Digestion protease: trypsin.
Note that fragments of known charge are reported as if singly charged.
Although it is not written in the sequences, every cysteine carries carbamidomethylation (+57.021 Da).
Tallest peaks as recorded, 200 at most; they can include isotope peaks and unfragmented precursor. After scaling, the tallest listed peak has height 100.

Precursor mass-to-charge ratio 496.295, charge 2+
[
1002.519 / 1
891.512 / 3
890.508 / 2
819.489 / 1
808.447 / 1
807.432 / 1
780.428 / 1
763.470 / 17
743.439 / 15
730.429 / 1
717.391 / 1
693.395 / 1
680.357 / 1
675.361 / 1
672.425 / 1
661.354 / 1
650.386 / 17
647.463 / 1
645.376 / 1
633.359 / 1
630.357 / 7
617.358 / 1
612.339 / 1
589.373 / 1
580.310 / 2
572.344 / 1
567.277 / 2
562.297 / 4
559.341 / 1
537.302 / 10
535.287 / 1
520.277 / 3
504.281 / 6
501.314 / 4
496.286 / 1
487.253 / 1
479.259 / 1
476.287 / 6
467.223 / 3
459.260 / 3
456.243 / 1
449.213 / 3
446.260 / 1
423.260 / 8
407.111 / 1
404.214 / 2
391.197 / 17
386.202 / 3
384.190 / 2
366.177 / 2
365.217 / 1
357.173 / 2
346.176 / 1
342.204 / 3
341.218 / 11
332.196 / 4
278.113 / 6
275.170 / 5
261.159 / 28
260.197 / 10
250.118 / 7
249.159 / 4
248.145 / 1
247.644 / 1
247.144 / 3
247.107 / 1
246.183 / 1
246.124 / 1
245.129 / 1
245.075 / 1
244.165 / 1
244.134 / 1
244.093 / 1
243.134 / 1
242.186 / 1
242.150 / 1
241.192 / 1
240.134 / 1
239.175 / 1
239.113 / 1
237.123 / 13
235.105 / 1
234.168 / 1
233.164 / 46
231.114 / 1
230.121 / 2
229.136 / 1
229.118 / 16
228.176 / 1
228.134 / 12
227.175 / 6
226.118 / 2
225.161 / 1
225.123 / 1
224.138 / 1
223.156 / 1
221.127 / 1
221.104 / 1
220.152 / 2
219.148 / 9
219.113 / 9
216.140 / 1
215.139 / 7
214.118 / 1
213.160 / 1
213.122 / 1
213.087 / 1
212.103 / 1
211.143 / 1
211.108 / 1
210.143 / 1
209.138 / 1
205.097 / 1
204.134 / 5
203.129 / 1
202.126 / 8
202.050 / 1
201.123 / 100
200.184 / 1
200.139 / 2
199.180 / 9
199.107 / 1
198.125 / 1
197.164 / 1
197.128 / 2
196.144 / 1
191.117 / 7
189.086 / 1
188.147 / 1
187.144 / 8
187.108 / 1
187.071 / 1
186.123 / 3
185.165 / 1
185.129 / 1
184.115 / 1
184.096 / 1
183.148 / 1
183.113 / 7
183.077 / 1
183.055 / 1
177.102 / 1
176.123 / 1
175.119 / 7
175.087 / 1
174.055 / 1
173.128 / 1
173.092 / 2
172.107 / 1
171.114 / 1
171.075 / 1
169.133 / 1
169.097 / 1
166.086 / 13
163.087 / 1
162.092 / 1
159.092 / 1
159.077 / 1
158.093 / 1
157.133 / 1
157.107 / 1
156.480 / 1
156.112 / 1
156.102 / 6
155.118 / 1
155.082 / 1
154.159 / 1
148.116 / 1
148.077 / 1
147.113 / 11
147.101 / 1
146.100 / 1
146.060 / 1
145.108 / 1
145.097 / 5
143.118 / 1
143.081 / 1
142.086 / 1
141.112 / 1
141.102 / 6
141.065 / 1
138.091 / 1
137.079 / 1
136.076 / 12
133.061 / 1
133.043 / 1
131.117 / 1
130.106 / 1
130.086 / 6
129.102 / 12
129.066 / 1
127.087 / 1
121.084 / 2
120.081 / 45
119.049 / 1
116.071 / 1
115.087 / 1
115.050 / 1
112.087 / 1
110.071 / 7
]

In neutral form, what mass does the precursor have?
Subtract 1.00728 from the m/z and multiply the result by 2: 990.575 Da.

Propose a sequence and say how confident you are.
1. DIILNYLK: 99%

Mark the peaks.
201.123 = a2; 391.197 = int. LNY; 763.470 = y6; 650.386 = y5; 229.118 = b2; 136.076 = imm Y; 129.102 = y1-H2O; 147.113 = y1; 341.218 = int. ILN; 537.302 = y4; 260.197 = y2; 202.126 = a2 isotope; 423.260 = y3; 130.086 = y1-NH3; 504.281 = int. ILNY; 520.277 = y4-NH3; 342.204 = b3; 230.121 = b2 isotope; 242.186 = y2-H2O; 633.359 = y5-NH3; 211.108 = b2-H2O; 130.106 = y1-H2O isotope; 137.079 = imm Y isotope; 203.129 = a2 2nd isotope; 148.116 = y1 isotope